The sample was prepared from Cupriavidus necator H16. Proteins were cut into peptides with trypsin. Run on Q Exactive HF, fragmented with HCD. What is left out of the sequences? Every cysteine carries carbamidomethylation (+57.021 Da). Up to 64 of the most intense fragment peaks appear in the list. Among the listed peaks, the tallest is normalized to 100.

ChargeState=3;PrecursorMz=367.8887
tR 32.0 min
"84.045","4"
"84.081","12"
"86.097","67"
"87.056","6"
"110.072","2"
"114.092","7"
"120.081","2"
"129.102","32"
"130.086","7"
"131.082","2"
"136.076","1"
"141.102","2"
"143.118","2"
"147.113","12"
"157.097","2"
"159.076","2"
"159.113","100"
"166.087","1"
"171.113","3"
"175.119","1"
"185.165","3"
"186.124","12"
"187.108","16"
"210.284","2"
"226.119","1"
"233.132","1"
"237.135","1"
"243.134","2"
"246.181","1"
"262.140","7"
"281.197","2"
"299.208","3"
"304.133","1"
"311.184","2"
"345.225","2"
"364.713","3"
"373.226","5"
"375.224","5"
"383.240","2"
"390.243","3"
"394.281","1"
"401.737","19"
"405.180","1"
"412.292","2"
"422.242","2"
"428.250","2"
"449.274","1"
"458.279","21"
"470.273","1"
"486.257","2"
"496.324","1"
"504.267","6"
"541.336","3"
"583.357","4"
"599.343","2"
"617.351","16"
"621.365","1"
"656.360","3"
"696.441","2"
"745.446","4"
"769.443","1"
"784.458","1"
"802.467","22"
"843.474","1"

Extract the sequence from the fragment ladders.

The neutral mass of the precursor (m/z 367.8887, 3+) is 1100.644 Da.

y ions read from the C-terminal end; the starting point is water plus a proton (19.018):
y1 147.113: +128.095 = K
y2 262.140: +115.027 = D
y3 375.224: +113.084 = L/I
y4 504.267: +129.043 = E
y5 617.351: +113.084 = L/I
y6 745.446: +128.095 = K
y7 802.467: +57.021 = G
MH+ exceeds the last y ion by 299.18, corresponding to residues left unassigned

Together the steps give [gap 299.18]GKLELDK, with each open stretch written as its mass. Leu and Ile weigh the same, so both are written L.

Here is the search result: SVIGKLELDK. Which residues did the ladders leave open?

Gap 299.18 -> SVI (299.185)
The peptide's calculated mass is 1100.644 Da.

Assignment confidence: 99%
Peak labels: a2 159.113; immonium L/I 86.097; y1-18 129.102; y7 802.467; y8(2+) 458.279; y7(2+) 401.737; b2 187.108; y5 617.351; immonium K-17 84.081; internal GK 186.124; y1 147.113; y1-17 130.086; y2 262.140; y4 504.267; y3 375.224; y6(2+) 373.226; immonium E-18 84.045; y6 745.446; internal IG 171.113; internal IGK 299.208; y6-17(2+) 364.713; internal IGKL 412.292; internal LE 243.134; y4-18 486.257; internal GKLE 428.250; y5-18 599.343; internal IG-28 143.118; y8-18(2+) 449.274; y7-18 784.458
Probable co-eluting peptide: TGVM(ox)LSLHVK, charge 3, m/z 367.54; its peaks: b2 159.076; y2 246.181; y3 383.240; b4 405.180; y4 496.324; y5 583.357; y6 696.441; y7 843.474